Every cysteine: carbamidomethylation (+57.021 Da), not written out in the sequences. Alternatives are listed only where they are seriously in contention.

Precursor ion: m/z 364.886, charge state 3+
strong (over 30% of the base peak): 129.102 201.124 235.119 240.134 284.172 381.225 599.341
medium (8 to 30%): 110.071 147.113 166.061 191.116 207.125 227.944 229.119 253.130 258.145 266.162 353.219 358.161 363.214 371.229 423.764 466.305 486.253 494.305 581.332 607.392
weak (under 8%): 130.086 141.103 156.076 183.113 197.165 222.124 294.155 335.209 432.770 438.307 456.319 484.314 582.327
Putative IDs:
1) DLEKLLPHK: 0.99
Bonds covered: 7 of 8; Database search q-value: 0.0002; Order not fixed by the main ion series: D1-L2
Peak identities:
110.071	imm H
129.102	y1-H2O
130.086	y1-NH3
147.113	y1
191.116	y3 2+
201.124	a2
229.119	b2
235.119	b4-NH3 2+
240.134	int. EK-H2O
258.145	int. EK
266.162	y2-H2O
284.172	y2
353.219	int. LEK-H2O
358.161	b3
363.214	y3-H2O
371.229	int. LEK
381.225	y3
423.764	y7-H2O 2+
432.770	y7 2+
484.314	int. LEKL
486.253	b4
494.305	y4
581.332	b5-H2O
599.341	b5
607.392	y5

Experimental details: The study's record names Mus musculus and Heterocephalus glaber. Experimental condition: extract: in-gel tryptic digest. Proteins were digested with trypsin. Precursors were fragmented using HCD; instrument: Orbitrap Exploris 480.